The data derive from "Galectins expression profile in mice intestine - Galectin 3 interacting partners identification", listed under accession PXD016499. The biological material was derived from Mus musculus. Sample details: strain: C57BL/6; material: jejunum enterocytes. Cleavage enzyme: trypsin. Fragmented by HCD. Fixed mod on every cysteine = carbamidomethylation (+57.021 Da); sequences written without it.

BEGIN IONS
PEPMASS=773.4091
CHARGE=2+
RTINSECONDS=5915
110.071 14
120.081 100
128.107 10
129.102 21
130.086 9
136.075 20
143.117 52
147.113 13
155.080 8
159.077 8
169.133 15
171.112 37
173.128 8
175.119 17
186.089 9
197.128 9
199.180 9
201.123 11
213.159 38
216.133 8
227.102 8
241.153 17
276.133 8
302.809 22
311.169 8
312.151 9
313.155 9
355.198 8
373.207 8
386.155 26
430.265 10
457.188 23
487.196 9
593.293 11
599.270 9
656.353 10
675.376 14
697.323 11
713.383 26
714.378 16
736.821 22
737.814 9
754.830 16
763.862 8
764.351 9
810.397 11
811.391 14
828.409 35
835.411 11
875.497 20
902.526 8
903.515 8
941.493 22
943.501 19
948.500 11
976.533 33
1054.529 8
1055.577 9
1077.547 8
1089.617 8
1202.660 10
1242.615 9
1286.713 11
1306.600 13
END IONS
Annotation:
175.119 → y1
675.376 → y7
875.497 → y9
976.533 → y10
1089.617 → y11
386.155 → b3
457.188 → b4
128.107 → a1
Leading candidate: (+42.01)-LDDALTSISAGVVSR - very weak, 35%; alternatively another sequence or form - moderate, 65%
Precursor neutral mass: 1544.804 Da